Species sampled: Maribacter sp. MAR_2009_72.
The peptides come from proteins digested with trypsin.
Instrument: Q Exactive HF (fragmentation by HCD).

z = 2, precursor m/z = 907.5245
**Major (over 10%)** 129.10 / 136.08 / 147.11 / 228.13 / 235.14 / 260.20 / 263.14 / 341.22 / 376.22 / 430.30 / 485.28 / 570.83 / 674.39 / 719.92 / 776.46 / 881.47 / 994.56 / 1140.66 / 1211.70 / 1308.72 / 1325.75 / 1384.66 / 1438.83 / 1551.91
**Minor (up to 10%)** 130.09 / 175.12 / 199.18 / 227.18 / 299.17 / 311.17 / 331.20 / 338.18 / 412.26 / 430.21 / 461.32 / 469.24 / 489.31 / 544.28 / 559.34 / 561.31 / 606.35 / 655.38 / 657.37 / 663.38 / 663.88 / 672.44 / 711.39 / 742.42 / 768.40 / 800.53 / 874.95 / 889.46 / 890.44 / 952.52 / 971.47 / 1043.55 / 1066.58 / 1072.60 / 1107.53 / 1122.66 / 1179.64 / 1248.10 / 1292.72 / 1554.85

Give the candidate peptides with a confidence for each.
YVLLNAPNEKLEGILK, probability 99%

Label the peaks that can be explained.
- 147.11: y1+ +K
- 260.20: y2+ +L
- 430.30: y4+ +GI
- 559.34: y5+ +E
- 800.53: y7+ +KL
- 1140.66: y10+ +PNE
- 570.83: y10++
- 1211.70: y11+ +A
- 606.35: y11++
- 1325.75: y12+ +N
- 1438.83: y13+ +L
- 719.92: y13++
- 1551.91: y14+ +L
- 776.46: y14++
- 263.14: b2+ +YV
- 376.22: b3+ +L
- 489.31: b4+ +L
- 674.39: b6+ +NA
- 1554.85: b14+
- 129.10: y1-H2O+
- 130.09: y1-NH3+
- 1122.66: y10-H2O+
- 1308.72: y12-NH3+
- 657.37: b6-NH3+
- 235.14: a2+
- 461.32: a4+
- 199.18: internal-LL-CO
- 227.18: internal-LL
- 228.13: internal-LN
- 299.17: internal-LNA
- 341.22: internal-LLN
- 412.26: internal-LLNA
- 469.24: internal-PNEK
- 136.08: Imm-Y

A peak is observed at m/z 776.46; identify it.
m/z 776.46, ion y14++, the last 14 residues (LLNAPNEKLEGILK), charge 2+.

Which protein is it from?
ATP phosphoribosyltransferase (hisG, A0A1H4RUM0, Maribacter dokdonensis), residues 215 to 230.